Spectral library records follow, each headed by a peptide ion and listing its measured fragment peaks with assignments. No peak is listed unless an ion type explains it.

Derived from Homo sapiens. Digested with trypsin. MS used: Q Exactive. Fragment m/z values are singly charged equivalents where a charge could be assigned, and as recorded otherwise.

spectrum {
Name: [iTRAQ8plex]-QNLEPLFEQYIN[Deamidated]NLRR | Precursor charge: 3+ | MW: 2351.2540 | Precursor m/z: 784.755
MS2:
101.0718(6%) = Imm-Q, 102.0559(4%) = Imm-E
112.0877(4%) = Imm-R-17, 136.0762(17%) = Imm-Y
175.1196(16%) = y1, 305.2116(16%) = cleaved tag
433.2713(7%) = b1, 541.3246(6%) = y4-17
547.3170(6%) = b2, 558.3490(46%) = y4
656.3510(4%) = y5-17, 673.3759(17%) = y5
769.4346(4%) = y6-17, 786.4594(4%) = y6
789.4398(26%) = b4, 999.5719(5%) = b6
1146.6307(5%) = b7, 1563.8370(15%) = y12
1920.0103(9%) = y15, 2352.2661(100%) = prec
}
Confidence: secure, 99%